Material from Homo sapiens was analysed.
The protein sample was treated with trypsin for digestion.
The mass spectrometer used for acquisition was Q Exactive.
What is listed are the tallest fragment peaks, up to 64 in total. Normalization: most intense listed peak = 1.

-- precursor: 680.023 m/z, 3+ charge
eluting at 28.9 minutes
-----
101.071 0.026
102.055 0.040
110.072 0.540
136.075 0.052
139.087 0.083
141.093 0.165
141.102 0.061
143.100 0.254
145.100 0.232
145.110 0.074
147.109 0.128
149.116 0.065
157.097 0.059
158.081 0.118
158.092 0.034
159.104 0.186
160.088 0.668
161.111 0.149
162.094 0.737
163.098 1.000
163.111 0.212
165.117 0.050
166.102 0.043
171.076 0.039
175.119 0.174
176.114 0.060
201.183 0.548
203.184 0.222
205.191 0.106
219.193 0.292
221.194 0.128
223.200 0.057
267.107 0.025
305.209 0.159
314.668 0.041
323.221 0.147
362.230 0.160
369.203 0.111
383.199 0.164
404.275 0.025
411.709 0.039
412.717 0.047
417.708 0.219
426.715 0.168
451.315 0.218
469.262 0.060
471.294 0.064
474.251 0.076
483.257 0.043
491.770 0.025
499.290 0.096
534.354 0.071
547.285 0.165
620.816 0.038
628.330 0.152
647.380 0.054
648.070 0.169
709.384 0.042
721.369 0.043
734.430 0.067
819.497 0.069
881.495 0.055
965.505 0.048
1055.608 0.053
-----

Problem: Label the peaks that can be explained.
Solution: 451.315 = y1 +K(itraq8), 362.230 = b1 +(itraq8)-G, 499.290 = b2 +H, 628.330 = b3 +E, 314.668 = b3(2+), 383.199 = b4(2+) +H, 426.715 = b5(2+) +S, 965.505 = b6 +I, 483.257 = b6(2+), 547.285 = b7(2+) +Q, 620.816 = b8(2+) +F, 534.354 = y2-CH4SO, 709.384 = y3-H2O, 734.430 = y4-CH4SO, 881.495 = y5-CH4SO, 417.708 = b5-H2O(2+), 474.251 = b6-H2O(2+), 471.294 = a2, 101.071 = Q immonium, 102.055 = E immonium, 110.072 = H immonium, 305.209 = intact tag

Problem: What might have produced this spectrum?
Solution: (itraq8)-GHEHSIQFAEM(ox)K(itraq8)
Probability correct: 0.99

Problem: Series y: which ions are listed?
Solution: y1.

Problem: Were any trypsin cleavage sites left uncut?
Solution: None present.